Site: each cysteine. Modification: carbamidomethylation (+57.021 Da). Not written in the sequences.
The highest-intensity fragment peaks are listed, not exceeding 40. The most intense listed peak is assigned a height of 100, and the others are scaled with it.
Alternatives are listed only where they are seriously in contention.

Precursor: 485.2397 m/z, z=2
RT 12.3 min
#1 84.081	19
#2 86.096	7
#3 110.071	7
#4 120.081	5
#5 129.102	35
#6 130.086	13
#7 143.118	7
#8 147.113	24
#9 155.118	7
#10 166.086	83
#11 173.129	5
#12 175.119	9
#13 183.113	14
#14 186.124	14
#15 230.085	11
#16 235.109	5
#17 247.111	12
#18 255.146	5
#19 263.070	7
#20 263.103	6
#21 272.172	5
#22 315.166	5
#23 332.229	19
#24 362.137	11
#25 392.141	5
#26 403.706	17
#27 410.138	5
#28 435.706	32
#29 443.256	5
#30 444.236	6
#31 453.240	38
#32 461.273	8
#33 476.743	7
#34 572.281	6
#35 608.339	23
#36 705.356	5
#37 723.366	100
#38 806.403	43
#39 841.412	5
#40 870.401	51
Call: VM(+15.99)DFEGKK (prob. 99%)
Modified residues: oxidation on M2; Monoisotopic mass: 968.4637 Da; Precursor error: +1.2 ppm; Explained intensity: 75%; Backbone bonds with an ion: 6 of 7; Protein: Heat shock protein 90, putative (TGME49_244560, A0A125YHZ8); Taxon: Toxoplasma gondii; Observed mass: 968.465 Da; Order taken from the database: G6-K7
Ions assigned: 84.08 K-NH3 immonium | 120.08 F immonium | 129.10 y1-H2O | 130.09 y1-NH3 | 147.11 y1 | 183.11 b2-CH4SO | 186.12 internal GK | 235.11 internal DF-CO | 247.11 b2 | 263.07 internal M(+15.99)D | 263.10 internal DF | 315.17 internal EGK | 332.23 y3 | 362.14 b3 | 403.71 y7-CH4SO^2 | 410.14 internal M(+15.99)DF | 435.71 y7^2 | 443.26 y4-H2O | 453.24 precursor-CH4SO^2 | 461.27 y4 | 608.34 y5 | 705.36 y6-H2O | 723.37 y6 | 806.40 y7-CH4SO | 870.40 y7

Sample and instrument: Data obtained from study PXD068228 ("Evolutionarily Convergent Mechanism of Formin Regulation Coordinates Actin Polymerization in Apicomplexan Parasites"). The sample originates from Toxoplasma gondii ME49. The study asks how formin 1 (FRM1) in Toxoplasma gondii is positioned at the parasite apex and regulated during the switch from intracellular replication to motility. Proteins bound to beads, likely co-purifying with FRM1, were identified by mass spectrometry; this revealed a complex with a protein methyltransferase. The sample: strain: ME49; extract: in-gel tryptic digest. Peptides were generated by digestion with trypsin. Mass spectrometer used: Orbitrap Eclipse.